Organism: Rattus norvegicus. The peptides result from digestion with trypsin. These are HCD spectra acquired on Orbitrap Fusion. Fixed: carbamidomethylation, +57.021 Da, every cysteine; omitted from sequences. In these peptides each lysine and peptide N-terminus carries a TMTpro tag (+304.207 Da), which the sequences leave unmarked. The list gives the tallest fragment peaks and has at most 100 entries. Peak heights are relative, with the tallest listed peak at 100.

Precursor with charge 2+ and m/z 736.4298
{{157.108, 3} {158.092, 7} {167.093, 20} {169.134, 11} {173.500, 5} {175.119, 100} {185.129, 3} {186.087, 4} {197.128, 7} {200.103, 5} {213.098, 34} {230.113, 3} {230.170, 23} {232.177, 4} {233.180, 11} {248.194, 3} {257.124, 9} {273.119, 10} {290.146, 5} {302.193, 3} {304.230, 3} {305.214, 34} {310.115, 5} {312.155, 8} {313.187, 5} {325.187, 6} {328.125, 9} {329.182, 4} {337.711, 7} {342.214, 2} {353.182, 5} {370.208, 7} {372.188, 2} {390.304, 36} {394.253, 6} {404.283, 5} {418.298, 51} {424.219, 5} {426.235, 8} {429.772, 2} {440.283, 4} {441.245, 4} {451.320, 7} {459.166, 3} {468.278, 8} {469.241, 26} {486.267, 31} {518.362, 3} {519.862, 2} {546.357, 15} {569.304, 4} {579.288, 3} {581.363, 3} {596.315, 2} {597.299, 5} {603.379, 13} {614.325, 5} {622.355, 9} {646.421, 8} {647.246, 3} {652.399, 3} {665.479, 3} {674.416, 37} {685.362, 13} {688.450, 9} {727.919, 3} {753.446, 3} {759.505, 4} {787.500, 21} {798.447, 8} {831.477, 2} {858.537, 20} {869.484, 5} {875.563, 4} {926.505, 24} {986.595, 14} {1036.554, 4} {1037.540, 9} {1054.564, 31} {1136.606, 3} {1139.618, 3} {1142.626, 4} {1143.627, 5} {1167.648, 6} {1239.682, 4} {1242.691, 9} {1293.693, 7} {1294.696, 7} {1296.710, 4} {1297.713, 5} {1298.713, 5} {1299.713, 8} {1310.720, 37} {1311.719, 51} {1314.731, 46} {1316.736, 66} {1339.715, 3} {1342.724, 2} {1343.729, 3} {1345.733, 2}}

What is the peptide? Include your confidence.
IQGAIAQPVDR
Match confidence: confident, 99%

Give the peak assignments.
175.119: y_1+, 290.146: y_2+, 486.267: y_4+, 614.325: y_5+, 685.362: y_6+, 798.447: y_7+, 869.484: y_8+, 926.505: y_9+, 1054.564: y_10+, 418.298: b_1+, 546.357: b_2+, 603.379: b_3+, 674.416: b_4+, 787.500: b_5+, 858.537: b_6+, 986.595: b_7+, 157.108: y_1-H2O+, 158.092: y_1-NH3+, 273.119: y_2-NH3+, 372.188: y_3-NH3+, 469.241: y_4-NH3+, 596.315: y_5-H2O+, 597.299: y_5-NH3+, 1036.554: y_10-H2O+, 1037.540: y_10-NH3+, 390.304: a_1+, 518.362: a_2+, 646.421: a_4+, 759.505: a_5+, 727.919: parent-NH3++, 169.134: internal-PV-CO, 185.129: internal-AI, 186.087: internal-QG, 197.128: internal-PV, 200.103: internal-AQ, 257.124: internal-QGA, 312.155: internal-PVD, 313.187: internal-IAQ, 325.187: internal-QPV, 370.208: internal-QGAI, 305.214: intact tag

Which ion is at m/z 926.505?
Ion: y_9+. m/z: 926.505. Corresponds to the last 9 residues (GAIAQPVDR), charge 1+.

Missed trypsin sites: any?
No site was missed.